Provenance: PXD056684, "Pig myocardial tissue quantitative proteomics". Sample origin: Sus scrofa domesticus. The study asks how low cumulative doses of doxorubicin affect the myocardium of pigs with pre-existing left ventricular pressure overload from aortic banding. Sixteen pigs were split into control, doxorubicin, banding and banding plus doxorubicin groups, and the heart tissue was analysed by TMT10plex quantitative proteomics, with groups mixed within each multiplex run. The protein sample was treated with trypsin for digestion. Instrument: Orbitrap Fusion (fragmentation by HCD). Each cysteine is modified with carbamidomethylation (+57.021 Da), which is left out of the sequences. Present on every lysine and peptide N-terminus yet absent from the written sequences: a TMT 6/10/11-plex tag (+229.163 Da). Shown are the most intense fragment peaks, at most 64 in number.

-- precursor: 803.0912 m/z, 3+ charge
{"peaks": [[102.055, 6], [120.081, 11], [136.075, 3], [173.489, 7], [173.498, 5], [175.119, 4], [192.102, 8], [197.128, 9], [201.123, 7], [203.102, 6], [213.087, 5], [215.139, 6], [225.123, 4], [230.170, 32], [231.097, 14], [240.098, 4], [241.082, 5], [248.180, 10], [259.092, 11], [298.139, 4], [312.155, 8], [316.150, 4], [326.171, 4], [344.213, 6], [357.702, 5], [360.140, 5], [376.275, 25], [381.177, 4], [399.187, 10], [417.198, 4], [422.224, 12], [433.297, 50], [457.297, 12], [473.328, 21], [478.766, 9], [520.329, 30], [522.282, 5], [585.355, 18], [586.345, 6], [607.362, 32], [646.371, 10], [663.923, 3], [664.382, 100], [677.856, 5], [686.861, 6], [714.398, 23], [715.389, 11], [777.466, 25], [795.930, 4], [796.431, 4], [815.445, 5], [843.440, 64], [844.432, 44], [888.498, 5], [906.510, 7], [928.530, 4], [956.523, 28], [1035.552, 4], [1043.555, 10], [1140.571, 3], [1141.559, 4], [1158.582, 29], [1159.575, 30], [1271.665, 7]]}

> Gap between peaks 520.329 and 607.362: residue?
A gap of 87.033 fits serine (S), residue mass 87.032.

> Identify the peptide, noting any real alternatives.
NLQEEISDLTEQ[Deamidated]LGSSGK
Certainty: 0.99

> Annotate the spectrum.
- immonium E, 102.055
- internal LT-H2O, 197.128
- internal IS, 201.123
- internal TE-CO, 203.102
- internal TE-H2O, 213.087
- internal LT, 215.139
- cleaved tag, 230.170
- internal TE, 231.097
- internal EE-H2O, 241.082
- internal EE, 259.092
- internal ISD-H2O, 298.139
- internal ISD, 316.150
- b1, 344.213
- internal TEQ[Deamidated], 360.140
- y1, 376.275
- internal SDLT, 417.198
- y2, 433.297
- b2, 457.297
- y3, 520.329
- b3, 585.355
- y4, 607.362
- y5-H2O, 646.371
- y5, 664.382
- b4, 714.398
- y6, 777.466
- a5, 815.445
- b5, 843.440
- y7-H2O, 888.498
- y7, 906.510
- a6, 928.530
- b6, 956.523
- y8, 1035.552
- b7, 1043.555
- b8-H2O, 1140.571
- b8-NH3, 1141.559
- b8, 1158.582
- b9, 1271.665

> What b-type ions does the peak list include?
b1, b2, b3, b4, b5, b6, b7, b8 and b9.

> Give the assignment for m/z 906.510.
The identity of the m/z 906.510 peak is y7: the last 7 residues (QLGSSGK), charge 1+.

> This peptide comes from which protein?
Myosin-7 (MYH7, P79293), residues 1504 to 1521 (not unique: other genes encoding it, 22).